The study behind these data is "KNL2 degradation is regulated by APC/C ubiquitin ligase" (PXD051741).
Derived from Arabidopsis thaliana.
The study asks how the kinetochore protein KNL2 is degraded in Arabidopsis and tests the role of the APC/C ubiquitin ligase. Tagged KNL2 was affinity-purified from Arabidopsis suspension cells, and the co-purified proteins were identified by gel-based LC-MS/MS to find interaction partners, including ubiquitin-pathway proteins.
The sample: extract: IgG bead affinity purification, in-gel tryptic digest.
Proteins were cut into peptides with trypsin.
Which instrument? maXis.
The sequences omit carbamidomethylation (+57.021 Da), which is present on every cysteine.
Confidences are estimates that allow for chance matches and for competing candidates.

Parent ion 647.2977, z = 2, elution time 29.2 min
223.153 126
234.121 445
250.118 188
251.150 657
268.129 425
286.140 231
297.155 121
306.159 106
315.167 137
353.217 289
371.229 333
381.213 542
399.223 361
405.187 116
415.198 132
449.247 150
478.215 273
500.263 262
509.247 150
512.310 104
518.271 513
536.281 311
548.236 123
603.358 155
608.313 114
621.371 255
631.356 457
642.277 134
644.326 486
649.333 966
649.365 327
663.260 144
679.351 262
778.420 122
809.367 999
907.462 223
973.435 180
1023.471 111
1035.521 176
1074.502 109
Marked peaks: 509.25 is y4, 608.31 is y5, 679.35 is y6, 778.42 is y7, 907.46 is y8, 1035.52 is y9
Potential peptides:
* (-17.03)-QM(+15.99)QEVAVGNYR [90%]
Chemical formula: C54H84N16O19S | Monoisotopic mass: 1292.5819 Da | Error: -0.8 ppm | Backbone bonds with an ion: 6 of 10 | Stretches of unproven order: Q1-M2, G8-R11